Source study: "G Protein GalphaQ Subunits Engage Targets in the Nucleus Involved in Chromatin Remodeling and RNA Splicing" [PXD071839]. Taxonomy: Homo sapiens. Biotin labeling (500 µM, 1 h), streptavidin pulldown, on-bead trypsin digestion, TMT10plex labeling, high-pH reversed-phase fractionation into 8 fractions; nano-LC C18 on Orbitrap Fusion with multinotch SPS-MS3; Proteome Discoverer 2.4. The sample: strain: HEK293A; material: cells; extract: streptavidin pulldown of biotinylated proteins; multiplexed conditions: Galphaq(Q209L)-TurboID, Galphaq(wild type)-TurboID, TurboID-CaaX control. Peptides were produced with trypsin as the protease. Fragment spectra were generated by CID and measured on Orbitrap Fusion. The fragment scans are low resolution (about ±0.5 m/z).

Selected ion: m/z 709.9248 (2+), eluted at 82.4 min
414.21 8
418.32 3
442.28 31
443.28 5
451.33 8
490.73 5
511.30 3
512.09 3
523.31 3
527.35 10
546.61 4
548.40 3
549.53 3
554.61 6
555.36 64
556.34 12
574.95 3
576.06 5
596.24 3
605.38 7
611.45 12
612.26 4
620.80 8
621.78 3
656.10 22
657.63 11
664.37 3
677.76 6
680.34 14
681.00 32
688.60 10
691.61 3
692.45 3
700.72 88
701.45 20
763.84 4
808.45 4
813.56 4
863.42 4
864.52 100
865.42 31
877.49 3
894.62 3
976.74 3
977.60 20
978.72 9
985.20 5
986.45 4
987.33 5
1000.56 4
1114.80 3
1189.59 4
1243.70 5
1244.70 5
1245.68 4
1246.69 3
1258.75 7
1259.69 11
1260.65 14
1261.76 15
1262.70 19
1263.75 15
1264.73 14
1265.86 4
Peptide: [TMTpro]-HLPGVC[Carbamidomethyl]K[TMTpro] (prob. 0.70)
Precursor neutral mass: 1417.835 Da
Fragment annotation: 414.21 = a1; 442.28 = b1; 443.28 = b1 M+1; 451.33 = y1; 527.35 = a2; 555.36 = b2; 556.34 = b2 M+1; 611.45 = y2; 612.26 = y2 M+1; 700.72 = precursor-H2O(2+); 808.45 = b5; 864.52 = y5; 865.42 = y5 M+1; 977.60 = y6; 978.72 = y6 M+1